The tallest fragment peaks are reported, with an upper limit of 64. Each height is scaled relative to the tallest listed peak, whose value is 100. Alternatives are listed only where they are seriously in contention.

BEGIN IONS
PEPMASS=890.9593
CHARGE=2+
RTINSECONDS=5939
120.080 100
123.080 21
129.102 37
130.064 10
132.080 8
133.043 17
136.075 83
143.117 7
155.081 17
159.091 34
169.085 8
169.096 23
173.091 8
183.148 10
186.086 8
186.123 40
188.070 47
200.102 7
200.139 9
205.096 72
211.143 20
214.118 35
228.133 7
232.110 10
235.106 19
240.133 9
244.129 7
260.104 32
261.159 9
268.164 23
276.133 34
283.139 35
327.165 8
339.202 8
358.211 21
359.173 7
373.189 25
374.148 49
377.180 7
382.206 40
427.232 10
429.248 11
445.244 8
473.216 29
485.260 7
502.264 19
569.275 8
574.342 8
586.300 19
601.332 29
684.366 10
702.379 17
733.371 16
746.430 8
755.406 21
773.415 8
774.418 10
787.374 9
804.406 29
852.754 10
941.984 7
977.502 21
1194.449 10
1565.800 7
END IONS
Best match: NVC[Carbamidomethyl]VLFAPLFSGVTAW (99%)
Modifications: carbamidomethylation on C3; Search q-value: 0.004; Protein: Dolichyl-diphosphooligosaccharide--protein glycosyltransferase subunit STT3 (STT3, P39007); Residues: 113-128
Annotated peaks: [(205.096, "y1+"), (276.133, "y2+"), (377.180, "y3+"), (977.502, "y9+"), (214.118, "b2+"), (374.148, "b3+"), (473.216, "b4+"), (586.300, "b5+"), (733.371, "b6+"), (804.406, "b7+"), (359.173, "y3-H2O+"), (569.275, "b5-NH3+"), (787.374, "b7-NH3+"), (186.123, "a2+"), (244.129, "internal SGV"), (358.211, "internal PLF"), (373.189, "internal C[Carbamidomethyl]VL"), (429.248, "internal LFAP"), (445.244, "internal PLFS"), (502.264, "internal PLFSG"), (601.332, "internal PLFSGV"), (120.080, "immonium F"), (133.043, "immonium C(cam)"), (159.091, "immonium W")]

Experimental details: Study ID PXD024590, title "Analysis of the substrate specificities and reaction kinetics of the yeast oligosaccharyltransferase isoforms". Organism(s): Saccharomyces cerevisiae. Conditions of this sample: strain: BY4742 derivative; material: purified oligosaccharyltransferase complex; genotype: OST3 complex only (ost6 deletion, OST3 overexpression, OST4-1D4 tag); extract: tryptic peptides, EndoH deglycosylated. Proteolytic enzyme: trypsin. Fragmentation: HCD; instrument: Q Exactive.